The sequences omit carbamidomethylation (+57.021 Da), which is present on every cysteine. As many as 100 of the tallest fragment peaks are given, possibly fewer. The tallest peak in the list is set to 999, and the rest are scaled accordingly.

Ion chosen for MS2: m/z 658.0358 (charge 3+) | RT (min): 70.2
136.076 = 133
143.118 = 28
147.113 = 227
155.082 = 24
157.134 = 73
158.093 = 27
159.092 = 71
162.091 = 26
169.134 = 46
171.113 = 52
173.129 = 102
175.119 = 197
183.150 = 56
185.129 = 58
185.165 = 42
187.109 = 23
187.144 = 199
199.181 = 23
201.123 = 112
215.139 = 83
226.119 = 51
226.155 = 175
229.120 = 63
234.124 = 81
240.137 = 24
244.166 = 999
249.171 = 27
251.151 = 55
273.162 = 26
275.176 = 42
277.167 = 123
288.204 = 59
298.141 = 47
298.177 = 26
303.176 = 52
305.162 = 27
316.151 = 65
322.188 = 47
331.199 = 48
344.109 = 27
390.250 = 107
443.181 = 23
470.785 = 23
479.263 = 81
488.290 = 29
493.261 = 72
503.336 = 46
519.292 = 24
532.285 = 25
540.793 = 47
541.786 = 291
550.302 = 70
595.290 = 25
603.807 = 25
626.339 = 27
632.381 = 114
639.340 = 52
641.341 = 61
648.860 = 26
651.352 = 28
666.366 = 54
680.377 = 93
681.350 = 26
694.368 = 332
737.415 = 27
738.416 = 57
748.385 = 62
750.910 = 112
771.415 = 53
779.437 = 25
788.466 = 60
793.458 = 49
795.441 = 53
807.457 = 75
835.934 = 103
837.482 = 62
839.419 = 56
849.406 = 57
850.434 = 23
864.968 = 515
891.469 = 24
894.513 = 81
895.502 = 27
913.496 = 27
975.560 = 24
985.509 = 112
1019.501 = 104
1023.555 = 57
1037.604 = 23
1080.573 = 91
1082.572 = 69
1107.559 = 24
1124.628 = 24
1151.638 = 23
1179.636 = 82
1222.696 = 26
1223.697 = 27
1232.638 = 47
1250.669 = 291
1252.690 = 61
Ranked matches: unidentified
Precursor neutral mass: 1971.086 Da

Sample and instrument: Species listed for the study: Homo sapiens and Mus musculus. The sample: strain: hiPSC-derived induced neurons; material: induced neurons; time: 3 weeks; extract: postsynaptic density fraction. Cleaved with trypsin. For these measurements the instrument was Q Exactive and fragmentation was done by HCD.